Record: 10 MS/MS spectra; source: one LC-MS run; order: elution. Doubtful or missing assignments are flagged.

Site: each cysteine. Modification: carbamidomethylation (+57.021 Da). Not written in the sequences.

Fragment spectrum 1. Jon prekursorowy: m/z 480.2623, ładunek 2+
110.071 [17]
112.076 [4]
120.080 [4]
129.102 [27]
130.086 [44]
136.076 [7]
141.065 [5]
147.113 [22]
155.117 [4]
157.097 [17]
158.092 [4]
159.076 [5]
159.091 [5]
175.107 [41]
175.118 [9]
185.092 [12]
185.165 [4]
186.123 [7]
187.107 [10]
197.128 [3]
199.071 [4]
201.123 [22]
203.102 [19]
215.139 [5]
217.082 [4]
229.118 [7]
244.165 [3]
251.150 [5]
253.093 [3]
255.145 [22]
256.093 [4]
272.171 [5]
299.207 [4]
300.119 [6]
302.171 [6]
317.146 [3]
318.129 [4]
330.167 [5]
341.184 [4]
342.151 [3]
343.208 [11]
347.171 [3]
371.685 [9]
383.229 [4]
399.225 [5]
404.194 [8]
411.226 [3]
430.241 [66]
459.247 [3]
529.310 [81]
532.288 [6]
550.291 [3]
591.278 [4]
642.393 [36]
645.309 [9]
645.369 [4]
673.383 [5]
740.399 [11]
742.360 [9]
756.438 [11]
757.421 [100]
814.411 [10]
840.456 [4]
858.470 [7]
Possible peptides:
  TTN[Deamidated]LVSAPR: 0.99
Fragment matches: 757.42 (y7); 529.31 (y5); 430.24 (y4); 175.11 (a2); 642.39 (y6); 255.15 (y2-NH3); 201.12 (int. N[Deamidated]L-CO); 203.10 (b2); 185.09 (b2-H2O); 343.21 (y3); 740.40 (y7-NH3); 187.11 (int. VS); 175.12 (y1); 229.12 (int. N[Deamidated]L); 858.47 (y8); 300.12 (b3-H2O); 272.17 (y2); 159.08 (int. SA); 141.07 (int. SA-H2O); 330.17 (int. TN[Deamidated]L); 217.08 (int. TN[Deamidated]); 318.13 (b3); 199.07 (int. TN[Deamidated]-H2O); 840.46 (y8-H2O); 158.09 (y1-NH3)

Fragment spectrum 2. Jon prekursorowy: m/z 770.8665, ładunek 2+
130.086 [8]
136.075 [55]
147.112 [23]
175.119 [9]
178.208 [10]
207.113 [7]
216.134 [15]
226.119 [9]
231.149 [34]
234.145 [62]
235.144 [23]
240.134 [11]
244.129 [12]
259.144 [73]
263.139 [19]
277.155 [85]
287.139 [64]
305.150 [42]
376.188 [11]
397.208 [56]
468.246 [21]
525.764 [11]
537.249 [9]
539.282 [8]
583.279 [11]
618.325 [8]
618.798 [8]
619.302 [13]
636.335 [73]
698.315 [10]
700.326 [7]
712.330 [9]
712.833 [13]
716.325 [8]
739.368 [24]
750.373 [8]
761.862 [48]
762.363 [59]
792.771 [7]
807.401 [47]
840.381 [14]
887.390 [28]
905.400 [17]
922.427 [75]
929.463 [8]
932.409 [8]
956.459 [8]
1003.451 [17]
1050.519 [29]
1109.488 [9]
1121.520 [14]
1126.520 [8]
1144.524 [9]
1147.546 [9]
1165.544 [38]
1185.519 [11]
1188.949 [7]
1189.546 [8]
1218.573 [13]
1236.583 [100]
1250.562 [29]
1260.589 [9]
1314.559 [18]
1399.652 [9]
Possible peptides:
  [Acetyl]-VYADKDGNPAAYSK: 0.85
Fragment matches: 1236.58 (y12); 277.16 (a2); 922.43 (y9); 636.34 (y6); 287.14 (b2-H2O); 234.15 (y2); 762.36 (prec-NH3++); 397.21 (y3); 136.08 (immonium Y); 761.86 (prec-H2O++); 807.40 (y8); 305.15 (b2); 1165.54 (y11); 1050.52 (y10); 887.39 (b8-H2O); 147.11 (y1); 468.25 (y4); 905.40 (b8); 216.13 (y2-H2O); 619.30 (b5); 1218.57 (y12-H2O); 244.13 (int. DK); 376.19 (b3); 240.13 (int. PAA); 525.76 (y10++); 583.28 (y11++); 1144.52 (b11); 1399.65 (y13); 537.25 (b10++); 1147.55 (y11-H2O); 716.33 (b6-H2O); 618.80 (y12++); 130.09 (y1-NH3); 750.37 (y7); 618.33 (y6-H2O); 539.28 (y5); 1126.52 (b11-H2O); 700.33 (y13++)

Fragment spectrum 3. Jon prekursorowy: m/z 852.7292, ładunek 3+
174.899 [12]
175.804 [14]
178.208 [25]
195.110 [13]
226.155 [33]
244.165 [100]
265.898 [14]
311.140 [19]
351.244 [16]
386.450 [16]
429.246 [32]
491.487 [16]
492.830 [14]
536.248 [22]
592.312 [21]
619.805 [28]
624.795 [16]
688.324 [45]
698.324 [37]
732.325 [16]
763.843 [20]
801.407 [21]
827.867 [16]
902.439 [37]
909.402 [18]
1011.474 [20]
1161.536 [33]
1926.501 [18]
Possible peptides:
  GGVGKDHQIGTGHEMQYFYGQPK with a sodium ion in place of a proton (+21.982 Da) (unlocalised): 0.40
Fragment matches: 244.17 (y2); 902.44 (y7); 698.32 (b14++); 1161.54 (y9); 226.16 (y2-H2O); 429.25 (y4); 536.25 (b6); 592.31 (y5); 763.84 (b15++); 311.14 (int. YF); 909.40 (b17++); 624.80 (b13-H2O++); 827.87 (b16++)

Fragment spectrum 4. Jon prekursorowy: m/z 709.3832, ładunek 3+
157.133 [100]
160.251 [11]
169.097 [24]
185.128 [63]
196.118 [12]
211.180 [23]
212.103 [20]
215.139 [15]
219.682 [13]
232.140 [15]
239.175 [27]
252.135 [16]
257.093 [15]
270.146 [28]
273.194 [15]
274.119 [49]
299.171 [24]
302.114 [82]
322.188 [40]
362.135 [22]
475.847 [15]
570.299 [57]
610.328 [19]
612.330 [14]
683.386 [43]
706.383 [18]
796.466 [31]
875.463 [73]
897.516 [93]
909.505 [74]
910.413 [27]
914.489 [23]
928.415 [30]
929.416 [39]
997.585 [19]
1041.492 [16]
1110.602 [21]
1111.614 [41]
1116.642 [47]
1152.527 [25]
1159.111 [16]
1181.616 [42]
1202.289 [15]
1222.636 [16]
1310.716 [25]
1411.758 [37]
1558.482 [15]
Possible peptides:
  AINPATFTAQN[Deamidated]VTLIHQGTK: 0.80
Fragment matches: 157.13 (a2); 897.52 (y8); 185.13 (b2); 570.30 (y5); 683.39 (y6); 1111.61 (y10); 1411.76 (y13); 796.47 (y7); 270.15 (int. PAT); 1310.72 (y12); 299.17 (b3); 914.49 (y17++); 706.38 (y13++); 1222.64 (y11-NH3); 252.14 (int. PAT-H2O)

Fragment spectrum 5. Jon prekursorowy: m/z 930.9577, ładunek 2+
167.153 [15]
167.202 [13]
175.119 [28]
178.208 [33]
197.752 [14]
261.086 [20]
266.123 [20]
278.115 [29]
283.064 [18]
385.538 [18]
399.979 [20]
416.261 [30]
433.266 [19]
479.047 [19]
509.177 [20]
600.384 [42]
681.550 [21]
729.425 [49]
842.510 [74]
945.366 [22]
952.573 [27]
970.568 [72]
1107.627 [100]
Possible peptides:
  YNTDMQHQIEAIIQR at M+1: 0.99
Fragment matches: 1107.63 (y9); 842.51 (y7); 970.57 (y8); 729.43 (y6); 600.38 (y5); 416.26 (y3); 278.12 (b2); 175.12 (y1); 261.09 (b2-NH3); 266.12 (int. QH)

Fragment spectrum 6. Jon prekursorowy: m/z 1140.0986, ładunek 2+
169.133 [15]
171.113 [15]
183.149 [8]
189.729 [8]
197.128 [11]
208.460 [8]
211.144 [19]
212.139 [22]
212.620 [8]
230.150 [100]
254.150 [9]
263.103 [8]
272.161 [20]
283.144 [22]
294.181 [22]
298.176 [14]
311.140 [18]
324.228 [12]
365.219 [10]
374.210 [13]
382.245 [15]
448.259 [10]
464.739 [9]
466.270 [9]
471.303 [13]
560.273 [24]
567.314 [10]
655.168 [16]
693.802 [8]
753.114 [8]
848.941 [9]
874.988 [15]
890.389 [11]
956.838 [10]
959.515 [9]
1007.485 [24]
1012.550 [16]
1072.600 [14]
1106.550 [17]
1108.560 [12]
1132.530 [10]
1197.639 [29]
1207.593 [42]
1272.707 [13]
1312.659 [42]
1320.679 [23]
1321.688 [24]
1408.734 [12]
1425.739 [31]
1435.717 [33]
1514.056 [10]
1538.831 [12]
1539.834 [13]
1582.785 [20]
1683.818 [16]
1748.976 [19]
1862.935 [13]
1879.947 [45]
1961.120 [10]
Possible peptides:
  GITKPVTFDITVN[Ammonia-loss]GNTATTAFK: 0.40
  GITKPVTFDITVNGN[Ammonia-loss]TATTAFK: 0.35
Fragment matches, taking the likeliest candidate: 1879.95 (y18); 1207.59 (y12); 1435.72 (y14); 560.27 (int. PVTFD); 1321.69 (y13 M+1); 1007.49 (y10); 1320.68 (y13); 294.18 (y2); 1582.79 (y15); 272.16 (b3); 1106.55 (y11); 1683.82 (y16); 171.11 (b2); 382.25 (b4-H2O); 1072.60 (b10); 298.18 (int. PVT); 1862.94 (y18-NH3); 1272.71 (b12); 1408.73 (b14-H2O); 365.22 (y3); 567.31 (y5); 448.26 (y4-H2O); 254.15 (b3-H2O); 466.27 (y4); 959.52 (b9)

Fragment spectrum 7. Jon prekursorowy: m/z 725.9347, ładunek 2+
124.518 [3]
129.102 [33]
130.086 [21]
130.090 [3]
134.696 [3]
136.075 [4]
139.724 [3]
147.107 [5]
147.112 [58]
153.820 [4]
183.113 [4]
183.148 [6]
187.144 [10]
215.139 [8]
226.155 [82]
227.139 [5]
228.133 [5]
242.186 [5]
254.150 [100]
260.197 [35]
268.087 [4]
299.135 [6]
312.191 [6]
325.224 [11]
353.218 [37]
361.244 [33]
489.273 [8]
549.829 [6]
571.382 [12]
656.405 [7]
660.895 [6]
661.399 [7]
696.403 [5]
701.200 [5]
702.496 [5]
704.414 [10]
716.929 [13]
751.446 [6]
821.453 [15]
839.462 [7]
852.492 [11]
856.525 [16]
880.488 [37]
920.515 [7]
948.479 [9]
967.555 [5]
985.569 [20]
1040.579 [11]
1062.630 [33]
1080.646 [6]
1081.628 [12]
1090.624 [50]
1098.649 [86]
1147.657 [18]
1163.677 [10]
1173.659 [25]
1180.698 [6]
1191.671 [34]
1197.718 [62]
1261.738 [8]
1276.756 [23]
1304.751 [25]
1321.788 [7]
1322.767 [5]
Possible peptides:
  [Delta:H(2)C(2)]-NLVLEREPITLK: 0.90
Fragment matches: 254.15 (b2); 1098.65 (y9); 226.16 (a2); 1197.72 (y10); 147.11 (y1); 1090.62 (b9); 880.49 (b7); 353.22 (b3); 260.20 (y2); 1191.67 (b10); 129.10 (y1-H2O); 361.24 (y3); 1062.63 (a9); 1173.66 (b10-H2O); 1304.75 (b11); 1276.76 (a11); 130.09 (y1-NH3); 985.57 (y8); 856.53 (y7); 716.93 (prec-H2O++); 1081.63 (y9-NH3); 571.38 (y5); 325.22 (a3); 852.49 (a7); 1163.68 (a10); 187.14 (int. IT-CO); 215.14 (int. IT); 489.27 (b8++); 312.19 (int. PIT); 1180.70 (y10-NH3); 751.45 (b6); 549.83 (y9++); 1080.65 (y9-H2O); 967.56 (y8-H2O); 242.19 (y2-H2O)

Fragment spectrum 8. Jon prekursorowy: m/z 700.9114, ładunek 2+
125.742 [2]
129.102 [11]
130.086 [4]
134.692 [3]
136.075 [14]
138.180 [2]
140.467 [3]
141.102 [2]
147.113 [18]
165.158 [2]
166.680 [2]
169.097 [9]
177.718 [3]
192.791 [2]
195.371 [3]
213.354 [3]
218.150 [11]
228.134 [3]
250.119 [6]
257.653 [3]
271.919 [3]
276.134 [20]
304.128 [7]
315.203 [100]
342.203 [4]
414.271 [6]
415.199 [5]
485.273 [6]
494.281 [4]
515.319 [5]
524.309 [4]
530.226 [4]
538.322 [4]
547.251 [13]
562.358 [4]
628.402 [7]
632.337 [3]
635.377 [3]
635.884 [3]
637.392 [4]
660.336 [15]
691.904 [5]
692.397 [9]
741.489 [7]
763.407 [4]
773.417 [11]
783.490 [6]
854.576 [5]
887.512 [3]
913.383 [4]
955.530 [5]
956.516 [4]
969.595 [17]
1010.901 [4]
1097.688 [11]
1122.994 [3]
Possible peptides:
  [Delta:H(2)C(2)]-NYKDLIITVPAK: 0.90
Fragment matches: 315.20 (y3); 276.13 (a2); 147.11 (y1); 969.60 (y9); 660.34 (b5); 136.08 (immonium Y); 547.25 (b4); 129.10 (y1-H2O); 773.42 (b6); 218.15 (y2); 1097.69 (y10); 692.40 (prec-NH3++); 169.10 (int. PA); 304.13 (b2); 628.40 (y6); 741.49 (y7); 485.27 (b8-H2O++); 414.27 (y4); 515.32 (y5); 691.90 (prec-H2O++); 854.58 (y8); 415.20 (b3-NH3); 530.23 (b4-NH3); 494.28 (b8++); 342.20 (int. DLI); 130.09 (y1-NH3); 632.34 (a5); 141.10 (int. PA-CO)

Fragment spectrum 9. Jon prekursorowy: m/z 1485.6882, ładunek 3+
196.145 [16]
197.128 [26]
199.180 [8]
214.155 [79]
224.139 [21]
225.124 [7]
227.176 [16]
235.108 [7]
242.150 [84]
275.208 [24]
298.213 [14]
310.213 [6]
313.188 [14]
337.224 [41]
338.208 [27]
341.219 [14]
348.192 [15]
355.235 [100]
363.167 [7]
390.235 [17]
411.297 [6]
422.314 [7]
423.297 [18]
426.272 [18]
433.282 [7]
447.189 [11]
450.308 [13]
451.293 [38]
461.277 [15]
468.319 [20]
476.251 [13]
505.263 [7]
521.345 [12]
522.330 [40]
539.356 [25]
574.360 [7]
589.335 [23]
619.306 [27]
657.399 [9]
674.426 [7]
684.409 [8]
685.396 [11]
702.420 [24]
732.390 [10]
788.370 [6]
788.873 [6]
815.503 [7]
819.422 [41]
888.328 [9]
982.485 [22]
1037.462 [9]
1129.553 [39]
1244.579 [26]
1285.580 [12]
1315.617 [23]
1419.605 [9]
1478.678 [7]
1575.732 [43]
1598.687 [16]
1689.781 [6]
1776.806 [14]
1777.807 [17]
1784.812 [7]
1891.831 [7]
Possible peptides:
  QILIAYITGATNGWDHN[Deamidated]YDALTMDSNPYADFYSINDDKK: 0.65
  QILIAYITGATN[Deamidated]GWDHNYDALTMDSNPYADFYSINDDKK: 0.15
  QILIAYITGATNGWDHNYDALTMDSNPYADFYSINDDKK at M+1: 0.05
Fragment matches, taking the likeliest candidate: 355.24 (b3); 242.15 (b2); 214.16 (a2); 1575.73 (y13); 819.42 (y7); 337.22 (b3-H2O); 522.33 (b5-NH3); 1129.55 (y9); 451.29 (b4-NH3); 619.31 (y5); 338.21 (b3-NH3); 1244.58 (y10); 539.36 (b5); 275.21 (y2); 702.42 (b6); 1315.62 (y11); 982.49 (y8); 224.14 (b2-H2O); 468.32 (b4); 390.24 (y3); 1777.81 (y15 M+1); 227.18 (int. IL); 1598.69 (y27++); 461.28 (int. LIAY); 348.19 (int. IAY); 298.21 (int. LIA); 1776.81 (y15); 450.31 (b4-H2O); 521.35 (b5-H2O); 685.40 (b6-NH3); 447.19 (int. PYAD); 732.39 (y6); 1419.61 (y24++); 199.18 (int. IL-CO); 684.41 (b6-H2O); 674.43 (a6); 505.26 (y4); 815.50 (b7); 1478.68 (y12); 1891.83 (y16); 235.11 (int. AY); 225.12 (b2-NH3); 788.87 (y13++ M+1); 788.37 (y13++); 411.30 (int. ILIA); 1689.78 (y14)

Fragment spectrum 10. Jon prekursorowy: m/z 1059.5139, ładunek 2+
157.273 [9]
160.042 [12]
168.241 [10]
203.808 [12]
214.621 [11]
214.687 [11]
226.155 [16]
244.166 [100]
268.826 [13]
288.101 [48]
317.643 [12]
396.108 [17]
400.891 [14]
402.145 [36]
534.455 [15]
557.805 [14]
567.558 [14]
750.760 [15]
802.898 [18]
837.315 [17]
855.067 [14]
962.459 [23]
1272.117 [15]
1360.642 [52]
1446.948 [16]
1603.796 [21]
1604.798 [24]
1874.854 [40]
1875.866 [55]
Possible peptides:
  [Formyl]-MQNIPSVDLRDFLSDDPK: 0.40
Fragment matches: 244.17 (y2); 1875.87 (b16 M+1); 288.10 (b2); 1874.85 (b16); 402.15 (b3); 1604.80 (y14 M+1); 1603.80 (y14); 226.16 (y2-H2O); 160.04 (b1)

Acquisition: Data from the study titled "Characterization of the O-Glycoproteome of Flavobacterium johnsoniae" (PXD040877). Sample: Flavobacterium johnsoniae UW101. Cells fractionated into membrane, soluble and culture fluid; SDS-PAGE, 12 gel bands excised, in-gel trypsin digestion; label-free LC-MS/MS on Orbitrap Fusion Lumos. Experimental condition: strain: UW101; extract: SDS-PAGE gel bands, trypsin digest. The peptides result from digestion with trypsin. Spectrometer: Orbitrap Fusion Lumos.